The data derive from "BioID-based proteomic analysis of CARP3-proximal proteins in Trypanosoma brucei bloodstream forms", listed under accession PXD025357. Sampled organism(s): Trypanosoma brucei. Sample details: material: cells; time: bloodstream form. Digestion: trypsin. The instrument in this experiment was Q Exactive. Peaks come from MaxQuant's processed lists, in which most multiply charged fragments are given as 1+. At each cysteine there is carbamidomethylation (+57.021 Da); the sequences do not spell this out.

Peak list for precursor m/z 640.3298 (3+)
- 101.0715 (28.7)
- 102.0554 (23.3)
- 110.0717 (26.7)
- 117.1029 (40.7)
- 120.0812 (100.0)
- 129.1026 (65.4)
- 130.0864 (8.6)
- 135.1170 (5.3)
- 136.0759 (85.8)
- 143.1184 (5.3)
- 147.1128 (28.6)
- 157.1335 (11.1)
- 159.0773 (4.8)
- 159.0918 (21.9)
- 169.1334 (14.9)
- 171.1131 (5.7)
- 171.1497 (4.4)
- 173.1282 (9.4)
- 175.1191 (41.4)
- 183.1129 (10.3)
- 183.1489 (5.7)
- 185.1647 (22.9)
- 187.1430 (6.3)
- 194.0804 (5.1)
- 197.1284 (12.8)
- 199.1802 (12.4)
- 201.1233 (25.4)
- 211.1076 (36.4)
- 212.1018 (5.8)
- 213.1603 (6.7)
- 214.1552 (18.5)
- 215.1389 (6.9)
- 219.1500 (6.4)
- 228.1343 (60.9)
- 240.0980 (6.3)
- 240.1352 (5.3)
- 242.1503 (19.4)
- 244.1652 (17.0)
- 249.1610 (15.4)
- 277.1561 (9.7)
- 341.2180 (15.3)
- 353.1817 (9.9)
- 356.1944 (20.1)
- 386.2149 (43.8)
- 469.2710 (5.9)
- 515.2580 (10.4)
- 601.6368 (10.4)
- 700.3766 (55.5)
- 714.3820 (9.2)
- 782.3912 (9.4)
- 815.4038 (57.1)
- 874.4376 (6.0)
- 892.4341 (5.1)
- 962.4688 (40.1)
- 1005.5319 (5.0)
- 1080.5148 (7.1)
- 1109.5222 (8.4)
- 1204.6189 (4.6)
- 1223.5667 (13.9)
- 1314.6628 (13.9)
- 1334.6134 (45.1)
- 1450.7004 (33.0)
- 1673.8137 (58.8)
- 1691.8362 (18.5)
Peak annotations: {"175.12": "y1", "386.21": "y3", "515.26": "y4", "700.38": "y6", "815.40": "y7", "962.47": "y8", "1109.52": "y9", "1223.57": "y10", "1450.70": "y12", "782.39": "y13 2+", "1691.84": "y14", "228.13": "b2", "356.19": "b3", "469.27": "b4", "1334.61": "y11-NH3", "1673.81": "y14-H2O", "211.11": "b2-NH3", "185.16": "internal LV-CO", "212.10": "internal PN", "213.16": "internal LV", "214.16": "internal QL-CO", "242.15": "internal QL", "341.22": "internal QLV", "101.07": "Imm-Q", "102.06": "Imm-E", "120.08": "Imm-F"}
Peptide call: VQQLVQNFFN(+0.98)GKEPNR
Reliability: 99%
Competing matches: -
Modifications: deamidation on N10
Calculated monoisotopic mass: 1917.9697 Da
Mass error: -1.1 ppm
Intensity explained: 59%
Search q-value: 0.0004
Neutral mass: 1917.968 Da
Residues whose order the peaks leave open: V1-Q2, V5-Q6, G11-K12, P14-N15